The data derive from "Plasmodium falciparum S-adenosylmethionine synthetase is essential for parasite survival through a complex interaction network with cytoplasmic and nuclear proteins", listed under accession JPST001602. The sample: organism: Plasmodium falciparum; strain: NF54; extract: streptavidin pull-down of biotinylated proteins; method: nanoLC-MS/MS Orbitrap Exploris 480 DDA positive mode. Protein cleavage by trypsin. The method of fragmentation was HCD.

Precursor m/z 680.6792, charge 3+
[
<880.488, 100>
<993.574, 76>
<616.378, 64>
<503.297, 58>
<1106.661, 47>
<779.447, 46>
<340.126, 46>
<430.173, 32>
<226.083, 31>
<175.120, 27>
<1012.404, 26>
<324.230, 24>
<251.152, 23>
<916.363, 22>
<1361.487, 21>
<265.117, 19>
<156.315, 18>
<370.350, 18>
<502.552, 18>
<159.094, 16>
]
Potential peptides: {"ENNFYEHLITYLNTLR": 0.90}
Mods: none
Chemical formula: C93H138N24O28
Monoisotopic mass: 2039.0112 Da
Error: +2.2 ppm
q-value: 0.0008
Precursor neutral mass: 2039.016 Da
Stretches of unproven order: E1-H7, N13-L15
Peak identities: y1 175.120 | y4 503.297 | y5 616.378 | y6 779.447 | y7 880.488 | y8 993.574 | y9 1106.661 | b2-18 226.083 | b3-18 340.126 | b7-18 916.363 | int(HL) 251.152 | int(TY) 265.117 | int(YEH) 430.173